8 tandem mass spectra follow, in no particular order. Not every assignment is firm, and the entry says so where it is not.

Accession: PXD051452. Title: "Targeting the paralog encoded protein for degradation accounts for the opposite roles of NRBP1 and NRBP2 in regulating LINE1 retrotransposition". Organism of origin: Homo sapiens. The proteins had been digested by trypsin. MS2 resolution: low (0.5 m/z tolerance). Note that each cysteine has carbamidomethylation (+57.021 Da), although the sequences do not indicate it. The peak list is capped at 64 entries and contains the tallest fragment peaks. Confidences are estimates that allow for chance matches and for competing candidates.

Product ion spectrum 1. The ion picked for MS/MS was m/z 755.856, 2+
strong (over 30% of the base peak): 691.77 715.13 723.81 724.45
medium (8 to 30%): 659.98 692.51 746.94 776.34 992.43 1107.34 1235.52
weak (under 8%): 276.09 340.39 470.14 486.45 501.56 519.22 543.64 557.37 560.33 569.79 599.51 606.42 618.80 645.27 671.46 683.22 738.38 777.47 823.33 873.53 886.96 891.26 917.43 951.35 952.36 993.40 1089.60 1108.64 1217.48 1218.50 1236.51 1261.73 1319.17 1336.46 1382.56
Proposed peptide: KM[+15.9949]KDTDSEEE[+14.0157]IR
Conf.: 45%
Other candidates: KM[+15.9949]KDTDSEE[+14.0157]EIR (confidence 45%)
The fragments leave the site open.
From protein: Calmodulin-1 (CALM1, P0DP23) | Observed mass: 1509.697 Da
Fragment matches (best match):
276.09: b2
519.22: b4
560.33: y4
659.98: b11-18^2+
671.46: y5-18
691.77: y11^2+
746.94: p-18^2+
776.34: y6
777.47: y6 isotope
873.53: y7-18
891.26: y7
951.35: b8
992.43: y8
993.40: y8 isotope
1107.34: y9
1217.48: y10-18
1235.52: y10
1236.51: y10 isotope
1336.46: b11

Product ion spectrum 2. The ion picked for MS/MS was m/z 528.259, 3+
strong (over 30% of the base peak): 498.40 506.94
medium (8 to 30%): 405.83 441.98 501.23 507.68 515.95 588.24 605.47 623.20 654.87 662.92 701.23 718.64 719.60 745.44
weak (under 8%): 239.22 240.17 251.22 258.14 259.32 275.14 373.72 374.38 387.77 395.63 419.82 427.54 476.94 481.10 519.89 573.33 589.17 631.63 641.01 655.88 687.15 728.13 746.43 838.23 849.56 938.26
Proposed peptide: [+26.0157]-RM[+15.9949]EELHNQEVQK
Conf.: 85%
Other candidates: nothing close
From protein: Non-POU domain-containing octamer-binding protein (NONO, Q15233) | Observed mass: 1581.755 Da | Stretches of unproven order: R1-E4, Q8-E9
Fragment matches:
258.14: y2-17
275.14: y2
374.38: y3
419.82: b6^2+
441.98: y7^2+
476.94: b7^2+
498.40: y8^2+
588.24: b4
589.17: b4 isotope
605.47: b9^2+
654.87: b10^2+
701.23: b5 or y11^2+
718.64: b11^2+
745.44: y6
746.43: y6 isotope
838.23: b6

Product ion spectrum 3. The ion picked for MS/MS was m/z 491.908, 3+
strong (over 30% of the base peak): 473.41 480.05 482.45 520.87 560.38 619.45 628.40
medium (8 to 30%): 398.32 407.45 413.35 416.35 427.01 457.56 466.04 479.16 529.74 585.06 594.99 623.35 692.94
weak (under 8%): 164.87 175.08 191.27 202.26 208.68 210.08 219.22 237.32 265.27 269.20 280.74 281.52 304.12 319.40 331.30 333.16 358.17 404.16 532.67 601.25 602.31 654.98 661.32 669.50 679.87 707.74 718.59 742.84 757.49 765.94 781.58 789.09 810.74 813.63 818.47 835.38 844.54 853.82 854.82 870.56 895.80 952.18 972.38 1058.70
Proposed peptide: AFSSR[+14.0157]SYTSGPGSR
Conf.: 85%
Other candidates: nothing close
From protein: Keratin, type II cytoskeletal 8 (KRT8, P05787) | Observed mass: 1472.702 Da | Stretches of unproven order: A1-F2, S4-Y7, G12-R14
Fragment matches:
191.27: a2
208.68: y4^2+
219.22: b2
237.32: y5^2+
280.74: y6^2+
319.40: y3
331.30: y7^2+
398.32: y4-18 or b7-18^2+
407.45: b7^2+
416.35: y4
457.56: b8^2+
473.41: y5
520.87: b10-18^2+
529.74: b10^2+
560.38: y6
585.06: y11^2+
619.45: y12-18^2+
628.40: y12^2+
661.32: y7
692.94: y13-18^2+

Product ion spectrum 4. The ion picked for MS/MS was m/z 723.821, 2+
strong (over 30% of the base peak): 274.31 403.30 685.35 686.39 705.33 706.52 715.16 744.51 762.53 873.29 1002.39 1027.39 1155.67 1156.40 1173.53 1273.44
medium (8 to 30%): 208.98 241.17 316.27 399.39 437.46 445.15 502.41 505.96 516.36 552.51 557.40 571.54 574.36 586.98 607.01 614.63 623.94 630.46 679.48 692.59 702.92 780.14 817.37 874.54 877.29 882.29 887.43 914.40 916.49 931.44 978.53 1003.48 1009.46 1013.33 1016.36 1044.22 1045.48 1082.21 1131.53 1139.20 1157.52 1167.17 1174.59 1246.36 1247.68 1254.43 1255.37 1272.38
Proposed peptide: GE[+14.0157]DEEENNLEVR
Conf.: 85%
Other candidates: nothing close
From protein: Dolichyl-diphosphooligosaccharide--protein glycosyltransferase subunit 1 (RPN1, P04843) | Observed mass: 1445.627 Da | Stretches of unproven order: G1-E2, V11-R12
Fragment matches:
274.31: y2
316.27: b3
403.30: y3
437.46: y7^2+
445.15: b4
516.36: y4
574.36: b5
623.94: y10^2+
630.46: y5
685.35: b6-18
715.16: p-18^2+
744.51: y6
817.37: b7
873.29: y7
914.40: b8-17
931.44: b8
1002.39: y8
1003.48: y8 isotope
1131.53: y9
1173.53: b10
1174.59: b10 isotope

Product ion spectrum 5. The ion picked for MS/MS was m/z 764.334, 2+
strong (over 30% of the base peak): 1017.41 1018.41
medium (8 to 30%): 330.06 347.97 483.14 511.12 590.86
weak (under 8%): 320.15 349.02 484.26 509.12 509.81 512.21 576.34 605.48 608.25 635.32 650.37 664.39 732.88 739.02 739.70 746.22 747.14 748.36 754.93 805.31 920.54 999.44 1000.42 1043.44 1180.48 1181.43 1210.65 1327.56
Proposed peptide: [+26.0157]-SSFYPDGGDQETAK
Conf.: 85%
Other candidates: nothing close
From protein: Bcl-2-associated transcription factor 1 (BCLAF1, Q9NYF8) | Observed mass: 1526.653 Da | Stretches of unproven order: S1-S2, G7-D9, Q10-K14
Fragment matches:
320.15: a3
330.06: b3-18
347.97: b3
483.14: a4
509.12: y10^2+
511.12: b4
512.21: b4 isotope
576.34: y5
590.86: y11^2+
608.25: b5
664.39: y12^2+
805.31: y8
920.54: y9
999.44: y10-18
1017.41: y10
1018.41: y10 isotope
1180.48: y11
1327.56: y12

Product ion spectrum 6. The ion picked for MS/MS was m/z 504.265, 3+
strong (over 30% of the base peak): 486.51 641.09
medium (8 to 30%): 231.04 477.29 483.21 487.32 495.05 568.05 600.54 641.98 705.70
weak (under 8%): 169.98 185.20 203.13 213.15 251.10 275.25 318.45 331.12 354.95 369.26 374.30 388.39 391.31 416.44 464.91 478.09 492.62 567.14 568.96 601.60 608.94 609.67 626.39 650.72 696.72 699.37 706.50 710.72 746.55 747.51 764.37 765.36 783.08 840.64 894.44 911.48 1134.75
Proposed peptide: TEM[+15.9949]E[+14.0157]NEFVLIKK
Conf.: 45%
Other candidates: TEM[+15.9949]ENE[+14.0157]FVLIKK (confidence 40%)
The fragments leave the site open.
From protein: Keratin, type II cytoskeletal 8 (KRT8, P05787) | Observed mass: 1509.773 Da
Fragment matches (best match):
203.13: a2
231.04: b2
275.25: y2
388.39: y3
600.54: y5
601.60: y5 isotope
641.09: y10^2+
705.70: y11^2+
747.51: y6
764.37: b6
765.36: b6 isotope
911.48: b7

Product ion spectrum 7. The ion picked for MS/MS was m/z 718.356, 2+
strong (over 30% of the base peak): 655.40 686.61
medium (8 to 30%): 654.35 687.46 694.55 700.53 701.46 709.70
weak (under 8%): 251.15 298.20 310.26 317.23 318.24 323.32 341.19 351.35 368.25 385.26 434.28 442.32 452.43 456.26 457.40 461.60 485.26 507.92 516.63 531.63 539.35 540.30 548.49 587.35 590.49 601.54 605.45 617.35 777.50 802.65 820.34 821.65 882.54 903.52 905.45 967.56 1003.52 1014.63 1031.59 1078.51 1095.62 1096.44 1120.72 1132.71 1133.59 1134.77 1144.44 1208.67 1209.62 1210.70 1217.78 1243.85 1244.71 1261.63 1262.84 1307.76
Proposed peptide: KVIQM[+15.9949]Q[+0.9840]CNLER
Conf.: 95%
Other candidates: nothing close
From protein: Nuclear receptor-binding protein 2 (NRBP2, Q9NSY0) | Observed mass: 1434.697 Da | Stretches of unproven order: Q6-E10
Fragment matches:
548.49: y8^2+
654.35: y10^2+
709.70: p-18^2+
820.34: y6
967.56: y7
1095.62: y8
1096.44: y8 isotope
1208.67: y9
1209.62: y9 isotope
1261.63: b10
1307.76: y10

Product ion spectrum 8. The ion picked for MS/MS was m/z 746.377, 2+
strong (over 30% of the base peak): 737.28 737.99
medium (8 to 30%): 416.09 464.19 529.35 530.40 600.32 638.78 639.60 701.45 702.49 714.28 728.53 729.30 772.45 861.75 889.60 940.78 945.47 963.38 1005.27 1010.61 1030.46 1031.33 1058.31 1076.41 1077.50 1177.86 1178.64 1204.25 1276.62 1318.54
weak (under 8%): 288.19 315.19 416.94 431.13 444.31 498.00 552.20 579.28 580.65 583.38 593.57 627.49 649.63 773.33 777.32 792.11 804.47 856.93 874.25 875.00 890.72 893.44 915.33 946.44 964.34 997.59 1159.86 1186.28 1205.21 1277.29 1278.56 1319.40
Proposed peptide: SQVM[+15.9949]DE[+14.0157]ATALQLR
Conf.: 85%
Other candidates: nothing close
From protein: Plectin (PLEC, Q15149) | Observed mass: 1490.739 Da | Stretches of unproven order: S1-Q2, D5-E6, L12-R13
Fragment matches:
288.19: y2
315.19: b3
416.09: y3
416.94: y3 isotope
529.35: y4
583.38: y5-17
600.32: y5
638.78: y11^2+
701.45: y6
702.49: y6 isotope
737.28: p-18^2+
772.45: y7
874.25: b8-18
963.38: b9
964.34: b9 isotope
1030.46: y9
1076.41: b10
1077.50: b10 isotope
1276.62: y11